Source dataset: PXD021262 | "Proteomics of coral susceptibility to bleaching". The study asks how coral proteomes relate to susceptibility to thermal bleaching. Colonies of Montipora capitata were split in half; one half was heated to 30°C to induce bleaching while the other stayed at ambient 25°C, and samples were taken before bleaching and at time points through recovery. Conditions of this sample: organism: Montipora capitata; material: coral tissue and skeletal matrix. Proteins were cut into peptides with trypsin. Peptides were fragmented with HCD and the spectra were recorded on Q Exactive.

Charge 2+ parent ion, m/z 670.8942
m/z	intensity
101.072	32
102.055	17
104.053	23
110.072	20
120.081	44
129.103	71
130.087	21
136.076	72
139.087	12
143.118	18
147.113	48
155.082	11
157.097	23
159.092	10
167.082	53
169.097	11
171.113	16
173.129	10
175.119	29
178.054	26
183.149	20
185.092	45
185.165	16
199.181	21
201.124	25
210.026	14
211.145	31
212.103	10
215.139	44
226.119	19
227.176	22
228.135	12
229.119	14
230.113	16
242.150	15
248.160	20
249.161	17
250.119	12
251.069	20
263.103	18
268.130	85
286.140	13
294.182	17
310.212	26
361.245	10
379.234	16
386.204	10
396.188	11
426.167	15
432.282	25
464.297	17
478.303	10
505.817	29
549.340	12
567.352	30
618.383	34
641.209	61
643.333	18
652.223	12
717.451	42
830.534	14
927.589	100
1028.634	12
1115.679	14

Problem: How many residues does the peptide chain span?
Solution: 14 amino acid residues.

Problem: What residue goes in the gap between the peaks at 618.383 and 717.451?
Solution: Spacing 99.068 -> valine (V), residue mass 99.068.

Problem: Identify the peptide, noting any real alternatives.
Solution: {"GAPSTPLVSVAITK": "99%"}

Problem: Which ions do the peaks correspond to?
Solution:
- a2, 101.072
- y1-H2O, 129.103
- y1-NH3, 130.087
- y1, 147.113
- b3, 226.119
- y2, 248.160
- int. PST-H2O, 268.130
- int. PST, 286.140
- int. PLV, 310.212
- y3, 361.245
- b5-H2O, 396.188
- y4, 432.282
- y9++, 464.297
- y10-H2O++, 505.817
- int. PLVSVA, 567.352
- y6, 618.383
- y7, 717.451
- y8, 830.534
- y9, 927.589
- y10, 1028.634

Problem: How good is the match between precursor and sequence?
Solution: The m/z should be 670.8928 in theory, so the error is +2.0 ppm.